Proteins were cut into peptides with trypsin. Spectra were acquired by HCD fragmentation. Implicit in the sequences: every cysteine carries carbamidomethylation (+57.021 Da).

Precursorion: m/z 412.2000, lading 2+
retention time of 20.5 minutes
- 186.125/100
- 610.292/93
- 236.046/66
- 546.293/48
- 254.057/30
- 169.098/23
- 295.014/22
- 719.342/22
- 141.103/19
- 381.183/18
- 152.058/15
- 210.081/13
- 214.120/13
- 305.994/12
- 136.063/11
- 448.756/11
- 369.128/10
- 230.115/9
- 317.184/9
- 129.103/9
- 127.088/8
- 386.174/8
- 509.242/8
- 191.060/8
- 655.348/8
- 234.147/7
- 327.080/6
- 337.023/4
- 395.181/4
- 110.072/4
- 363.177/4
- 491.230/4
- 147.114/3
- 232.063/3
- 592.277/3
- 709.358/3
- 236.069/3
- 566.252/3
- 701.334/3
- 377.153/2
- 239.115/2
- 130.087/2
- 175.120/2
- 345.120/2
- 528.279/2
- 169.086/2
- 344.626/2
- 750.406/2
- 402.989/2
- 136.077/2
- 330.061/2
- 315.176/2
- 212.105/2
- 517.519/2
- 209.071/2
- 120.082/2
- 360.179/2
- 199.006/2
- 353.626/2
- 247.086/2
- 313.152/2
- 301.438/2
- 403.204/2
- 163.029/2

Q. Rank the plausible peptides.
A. NVTQM(+15.99)SK
Confidence in the match: 90%

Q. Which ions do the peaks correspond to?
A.
129.103	y1-H2O+
130.087	y1-NH3+
147.114	y1+
186.125	a2+
214.120	b2+
234.147	y2+
317.184	y3-CH4SO+
377.153	internal TQM(+15.99)
381.183	y3+
403.204	parent-H2O++
491.230	y4-H2O+
509.242	y4+
546.293	y5-CH4SO+
592.277	y5-H2O+
610.292	y5+
709.358	y6+

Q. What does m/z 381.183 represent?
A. The peak at m/z 381.183 is assigned to y3+, which represents the last 3 residues (MSK), charge 1+.